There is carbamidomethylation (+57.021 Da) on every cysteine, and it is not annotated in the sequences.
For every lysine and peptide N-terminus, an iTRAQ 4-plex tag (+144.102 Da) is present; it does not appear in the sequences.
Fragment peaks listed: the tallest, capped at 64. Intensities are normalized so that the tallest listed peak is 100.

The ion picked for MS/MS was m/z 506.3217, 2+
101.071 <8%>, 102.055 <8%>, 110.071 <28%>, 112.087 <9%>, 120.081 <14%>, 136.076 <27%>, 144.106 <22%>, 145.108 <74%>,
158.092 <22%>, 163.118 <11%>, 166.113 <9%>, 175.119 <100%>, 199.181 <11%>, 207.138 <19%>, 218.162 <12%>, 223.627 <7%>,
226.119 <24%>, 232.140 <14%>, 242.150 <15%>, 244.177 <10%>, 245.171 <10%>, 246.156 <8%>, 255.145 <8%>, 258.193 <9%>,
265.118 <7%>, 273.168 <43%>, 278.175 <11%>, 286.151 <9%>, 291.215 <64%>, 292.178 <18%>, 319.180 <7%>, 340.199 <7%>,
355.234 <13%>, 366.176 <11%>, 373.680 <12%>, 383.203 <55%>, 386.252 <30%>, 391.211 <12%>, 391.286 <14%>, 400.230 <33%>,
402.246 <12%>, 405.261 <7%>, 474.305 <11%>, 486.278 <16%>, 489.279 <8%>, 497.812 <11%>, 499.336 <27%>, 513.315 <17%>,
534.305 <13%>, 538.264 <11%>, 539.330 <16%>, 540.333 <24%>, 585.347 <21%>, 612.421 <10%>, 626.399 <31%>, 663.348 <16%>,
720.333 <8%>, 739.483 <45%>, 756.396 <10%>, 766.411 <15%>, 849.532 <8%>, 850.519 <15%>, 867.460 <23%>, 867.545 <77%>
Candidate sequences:
1. QIIIPQR [good]
From protein: Lon protease homolog 2, peroxisomal (Lonp2, Q9DBN5) | Species: Mus musculus | Neutral mass: 1010.629 Da | Order not shown by the fragments: P5-Q6
Peak assignments: y1 +R 175.119, y3 +PQ 400.230, y4 +I 513.315, y5 +I 626.399, y6 +I 739.483, b1 +Q 273.168, b2 +I 386.252, b3 +I 499.336, b4 +I 612.421, y1-NH3 158.092, y2-NH3 286.151, y3-NH3 383.203, a1 245.171, precursor-NH3 2+ 497.812, imm(Q) 101.071, imm(R-NH3) 112.087, cleaved tag 145.108

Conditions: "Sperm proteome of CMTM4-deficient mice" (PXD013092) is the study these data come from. Sample: Mus musculus. Conditions of this sample: material: sperm; itraq mix: Cmtm4 knockout and wild type. Digestion: trypsin. Instrument used: Q Exactive.